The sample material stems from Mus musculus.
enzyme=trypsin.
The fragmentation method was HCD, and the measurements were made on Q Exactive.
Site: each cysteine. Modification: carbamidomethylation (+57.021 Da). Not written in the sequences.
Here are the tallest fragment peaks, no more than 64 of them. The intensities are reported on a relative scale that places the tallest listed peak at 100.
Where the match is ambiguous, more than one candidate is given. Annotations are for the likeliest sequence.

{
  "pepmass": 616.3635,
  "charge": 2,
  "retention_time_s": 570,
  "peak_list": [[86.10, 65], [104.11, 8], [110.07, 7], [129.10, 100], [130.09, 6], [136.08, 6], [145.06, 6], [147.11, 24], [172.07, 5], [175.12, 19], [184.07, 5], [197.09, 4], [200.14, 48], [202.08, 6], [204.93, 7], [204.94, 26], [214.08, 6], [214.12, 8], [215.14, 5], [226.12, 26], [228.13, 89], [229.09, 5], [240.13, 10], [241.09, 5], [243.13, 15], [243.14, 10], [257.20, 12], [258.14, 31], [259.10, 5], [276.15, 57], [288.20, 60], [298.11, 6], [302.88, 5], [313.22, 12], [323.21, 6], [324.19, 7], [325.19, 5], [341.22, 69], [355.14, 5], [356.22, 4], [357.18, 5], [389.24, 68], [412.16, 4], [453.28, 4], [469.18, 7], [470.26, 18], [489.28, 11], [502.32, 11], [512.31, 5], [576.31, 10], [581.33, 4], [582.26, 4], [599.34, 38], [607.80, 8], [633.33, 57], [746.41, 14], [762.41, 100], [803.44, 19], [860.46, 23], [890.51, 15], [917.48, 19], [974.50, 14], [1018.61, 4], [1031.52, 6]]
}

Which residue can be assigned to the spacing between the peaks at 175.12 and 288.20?
Gap: 113.08 | Match: leucine or isoleucine (L/I) | Residue mass: 113.08

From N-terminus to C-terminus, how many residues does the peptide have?
Residue count: 10.

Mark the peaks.
86.10: immonium L/I, 136.08: immonium Y, 175.12: y1+, 197.09: b2-NH3+, 214.12: b2+, 288.20: y2+, 325.19: b3-NH3+, 453.28: b4-NH3+, 762.41: y6+, 890.51: y7+, 1018.61: y8+

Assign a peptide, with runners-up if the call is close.
VNKKPVYDLR (90%)

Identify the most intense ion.
m/z 762.41 corresponds to y6+, i.e. the last 6 residues (PVYDLR), charge 1+.

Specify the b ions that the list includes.
b2.

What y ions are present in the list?
y1, y2, y6, y7 and y8.